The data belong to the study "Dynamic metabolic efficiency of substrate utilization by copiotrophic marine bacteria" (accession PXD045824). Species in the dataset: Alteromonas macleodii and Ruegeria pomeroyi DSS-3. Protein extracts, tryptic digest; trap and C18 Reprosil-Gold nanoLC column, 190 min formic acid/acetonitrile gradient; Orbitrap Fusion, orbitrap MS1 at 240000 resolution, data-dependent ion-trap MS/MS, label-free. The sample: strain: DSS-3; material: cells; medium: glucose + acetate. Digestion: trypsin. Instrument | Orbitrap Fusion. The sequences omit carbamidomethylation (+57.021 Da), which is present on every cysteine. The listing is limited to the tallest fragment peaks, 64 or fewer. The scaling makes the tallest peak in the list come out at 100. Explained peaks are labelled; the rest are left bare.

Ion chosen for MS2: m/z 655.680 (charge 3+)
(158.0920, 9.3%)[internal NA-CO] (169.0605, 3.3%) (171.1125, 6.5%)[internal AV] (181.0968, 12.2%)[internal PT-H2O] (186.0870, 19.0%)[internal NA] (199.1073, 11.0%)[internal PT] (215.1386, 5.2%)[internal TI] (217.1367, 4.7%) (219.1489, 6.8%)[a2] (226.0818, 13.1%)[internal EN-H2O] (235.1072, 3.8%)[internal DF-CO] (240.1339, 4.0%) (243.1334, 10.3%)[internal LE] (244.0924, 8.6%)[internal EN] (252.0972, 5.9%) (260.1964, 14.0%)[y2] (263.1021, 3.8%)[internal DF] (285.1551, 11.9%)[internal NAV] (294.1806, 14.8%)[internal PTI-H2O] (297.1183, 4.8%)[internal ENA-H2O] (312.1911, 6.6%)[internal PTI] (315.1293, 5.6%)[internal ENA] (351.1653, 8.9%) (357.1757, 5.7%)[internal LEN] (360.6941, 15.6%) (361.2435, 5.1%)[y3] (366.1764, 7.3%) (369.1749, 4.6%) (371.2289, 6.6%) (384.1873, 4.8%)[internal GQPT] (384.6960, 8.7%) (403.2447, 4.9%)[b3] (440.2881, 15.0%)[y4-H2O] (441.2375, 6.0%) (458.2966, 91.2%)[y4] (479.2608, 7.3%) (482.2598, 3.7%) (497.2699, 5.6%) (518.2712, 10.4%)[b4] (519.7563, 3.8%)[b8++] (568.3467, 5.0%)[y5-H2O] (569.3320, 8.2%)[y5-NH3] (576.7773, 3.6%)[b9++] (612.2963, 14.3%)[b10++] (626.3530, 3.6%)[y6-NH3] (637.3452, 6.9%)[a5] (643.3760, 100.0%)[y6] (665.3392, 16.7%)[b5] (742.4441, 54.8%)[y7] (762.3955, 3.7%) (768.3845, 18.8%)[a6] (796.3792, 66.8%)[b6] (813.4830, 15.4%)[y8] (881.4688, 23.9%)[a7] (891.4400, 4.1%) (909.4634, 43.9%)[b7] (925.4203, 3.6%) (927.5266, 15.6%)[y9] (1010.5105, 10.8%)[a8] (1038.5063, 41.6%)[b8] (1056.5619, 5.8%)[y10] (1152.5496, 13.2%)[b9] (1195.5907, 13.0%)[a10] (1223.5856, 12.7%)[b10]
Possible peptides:
  FVRDFMLENAVGQPTIK	very strong
Modified residues: none
Monoisotopic mass: 1964.0190 Da
Explained intensity: 89%
Backbone bonds with an ion: 12 of 16
Organism: Ruegeria pomeroyi
Measured neutral mass: 1964.018 Da